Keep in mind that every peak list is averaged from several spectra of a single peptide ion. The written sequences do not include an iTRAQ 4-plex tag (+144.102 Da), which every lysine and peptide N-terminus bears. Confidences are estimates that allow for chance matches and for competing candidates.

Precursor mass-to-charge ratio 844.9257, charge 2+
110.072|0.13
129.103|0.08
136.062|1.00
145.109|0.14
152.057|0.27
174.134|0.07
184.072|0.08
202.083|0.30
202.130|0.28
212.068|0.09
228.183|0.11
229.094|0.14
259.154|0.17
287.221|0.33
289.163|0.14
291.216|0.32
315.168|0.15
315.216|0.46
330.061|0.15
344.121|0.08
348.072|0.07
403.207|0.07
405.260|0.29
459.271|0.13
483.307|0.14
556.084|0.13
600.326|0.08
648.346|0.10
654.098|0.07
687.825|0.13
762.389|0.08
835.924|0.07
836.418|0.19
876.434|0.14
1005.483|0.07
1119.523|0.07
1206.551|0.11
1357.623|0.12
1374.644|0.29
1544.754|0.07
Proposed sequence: GLPASNENNNENK
Confidence: 99%
Not ruled out: n/a
Modifications: only the fixed ones
Elemental formula: C63[13C]6H113N21[15N]2O26
Calculated monoisotopic mass: 1687.8369 Da
Matched intensity: 57%
Bonds covered: 10 of 12
Order taken from the database: P3-A4, N10-E11
Matched peaks: 315.216 -> b2, 287.221 -> a2, 291.216 -> y1, 202.083 -> int SN, 1374.644 -> y11, 405.260 -> y2, 202.130 -> b1, 836.418 -> p-NH3 2+, 145.109 -> cleaved tag, 483.307 -> b4, 229.094 -> int NN, 876.434 -> y6, 687.825 -> y11 2+, 1357.623 -> y11-NH3, 1206.551 -> y9, 648.346 -> y4, 184.072 -> int SN-H2O, 762.389 -> y5, 1005.483 -> y7, 835.924 -> p-H2O 2+, 1119.523 -> y8, 174.134 -> a1

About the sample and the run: The sample under study is from Plasmodium falciparum. Tandem mass spectra were obtained by HCD.